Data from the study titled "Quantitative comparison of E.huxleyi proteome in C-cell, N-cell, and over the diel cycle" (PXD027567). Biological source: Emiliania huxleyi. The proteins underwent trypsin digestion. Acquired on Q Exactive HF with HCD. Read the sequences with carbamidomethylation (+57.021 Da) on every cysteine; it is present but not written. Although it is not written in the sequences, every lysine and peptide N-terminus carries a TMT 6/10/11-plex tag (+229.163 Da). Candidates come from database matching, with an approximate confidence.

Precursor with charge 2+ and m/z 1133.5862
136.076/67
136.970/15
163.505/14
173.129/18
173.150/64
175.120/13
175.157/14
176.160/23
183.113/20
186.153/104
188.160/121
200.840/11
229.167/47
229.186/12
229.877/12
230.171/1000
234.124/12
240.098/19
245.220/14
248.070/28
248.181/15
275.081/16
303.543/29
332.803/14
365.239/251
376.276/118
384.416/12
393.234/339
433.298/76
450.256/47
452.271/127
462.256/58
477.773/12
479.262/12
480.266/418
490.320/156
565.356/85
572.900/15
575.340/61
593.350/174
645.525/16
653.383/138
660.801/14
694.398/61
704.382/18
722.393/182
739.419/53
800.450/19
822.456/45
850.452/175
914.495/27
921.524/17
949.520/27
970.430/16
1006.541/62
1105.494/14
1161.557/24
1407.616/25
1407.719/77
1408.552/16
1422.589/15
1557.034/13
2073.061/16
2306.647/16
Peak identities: y(1) +K at 376.276, y(2) +G at 433.298, y(3) +G at 490.320, y(4) +Y at 653.383, y(5) +F at 800.450, y(6) +N at 914.495, y(8) +SC at 1161.557, b(1) +Y at 393.234, b(2) +S at 480.266, b(3) +I at 593.350, b(4) +E at 722.393, b(5) +Q at 850.452, b(6) +V at 949.520, b(7) +G at 1006.541, b(2)-H2O at 462.256, b(3)-H2O at 575.340, b(4)-H2O at 704.382, a(1) at 365.239, a(2) at 452.271, a(3) at 565.356, a(4) at 694.398, a(5) at 822.456, a(6) at 921.524, int(SC) at 248.070, int(CN) at 275.081, imm Y at 136.076, whole tag at 230.171
Proposed sequence: YSIEQVGVSCNFYGGK
Match confidence: confident, 99%
Formula: C96[13C]8H158N22[15N]2O30S; Error: +3.2 ppm; Explained intensity: 79%; Source protein: Photosystem II CP47 reaction center protein (psbB, Q4G3C5); Residues: 390-405; Neutral mass: 2265.158 Da; Residues the ladder does not order: S9-C10